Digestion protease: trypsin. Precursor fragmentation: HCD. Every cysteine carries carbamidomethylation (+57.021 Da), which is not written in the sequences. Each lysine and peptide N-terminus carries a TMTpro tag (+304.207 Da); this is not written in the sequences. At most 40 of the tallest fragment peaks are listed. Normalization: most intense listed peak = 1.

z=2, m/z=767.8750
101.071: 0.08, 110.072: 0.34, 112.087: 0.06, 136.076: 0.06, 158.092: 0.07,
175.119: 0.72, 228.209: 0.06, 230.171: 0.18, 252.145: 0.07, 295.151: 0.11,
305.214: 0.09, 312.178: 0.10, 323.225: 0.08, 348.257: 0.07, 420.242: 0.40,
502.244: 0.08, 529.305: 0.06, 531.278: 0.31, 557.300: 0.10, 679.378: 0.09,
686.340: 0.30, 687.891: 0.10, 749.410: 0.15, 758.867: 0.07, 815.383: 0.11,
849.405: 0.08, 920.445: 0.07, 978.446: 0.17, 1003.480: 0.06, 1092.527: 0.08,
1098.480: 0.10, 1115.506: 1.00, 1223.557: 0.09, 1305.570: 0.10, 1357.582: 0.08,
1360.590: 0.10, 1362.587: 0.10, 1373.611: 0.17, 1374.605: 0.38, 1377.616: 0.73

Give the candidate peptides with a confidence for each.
{"DHYEATAMHR": 0.99}

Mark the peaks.
H immonium = 110.072, R-NH3 immonium = 112.087, Y immonium = 136.076, y(1)-NH3+ = 158.092, y(1)+ = 175.119, y(2)-NH3+ = 295.151, whole tag = 305.214, y(2)+ = 312.178, b(1)+ = 420.242, b(6)-H2O++ = 502.244, a(2)+ = 529.305, b(2)+ = 557.300, y(6)+ = 686.340, prec-H2O++ = 758.867, y(7)+ = 815.383, b(4)+ = 849.405, b(5)+ = 920.445, y(8)+ = 978.446, b(6)-H2O+ = 1003.480, b(7)+ = 1092.527, y(9)-NH3+ = 1098.480, y(9)+ = 1115.506

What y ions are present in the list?
y1, y2, y6, y7, y8 and y9.

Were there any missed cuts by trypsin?
No missed cleavages.

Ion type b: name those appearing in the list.
b1, b2, b4, b5 and b7.

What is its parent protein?
26S proteasome non-ATPase regulatory subunit 10 (PSMD10, O75832, Homo sapiens), residues 136 to 145.